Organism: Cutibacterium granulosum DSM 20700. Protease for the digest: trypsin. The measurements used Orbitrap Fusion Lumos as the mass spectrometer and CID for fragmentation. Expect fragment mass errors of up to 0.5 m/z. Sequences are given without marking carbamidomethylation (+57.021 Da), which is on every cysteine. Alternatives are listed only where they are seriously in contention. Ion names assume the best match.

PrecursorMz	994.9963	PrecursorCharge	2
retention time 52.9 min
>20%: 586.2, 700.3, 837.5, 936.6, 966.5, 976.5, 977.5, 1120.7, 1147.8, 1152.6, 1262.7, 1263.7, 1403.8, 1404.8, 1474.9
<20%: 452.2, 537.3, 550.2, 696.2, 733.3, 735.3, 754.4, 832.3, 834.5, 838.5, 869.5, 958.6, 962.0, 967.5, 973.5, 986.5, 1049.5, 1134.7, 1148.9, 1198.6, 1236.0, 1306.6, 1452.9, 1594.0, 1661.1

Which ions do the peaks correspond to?
  537.3 y5
  586.2 b7
  700.3 y6
  754.4 b9
  837.5 y7
  838.5 y7 isotope
  869.5 b10
  936.6 y8
  1049.5 y9
  1120.7 y10
  1134.7 b13-18
  1152.6 b13
  1306.6 y12
  1403.8 y13
  1404.8 y13 isotope
  1452.9 b15
  1474.9 y14
  1661.1 y16

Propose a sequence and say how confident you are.
AGVTGEAPADALVHYGFASR
Chance of being right: 99%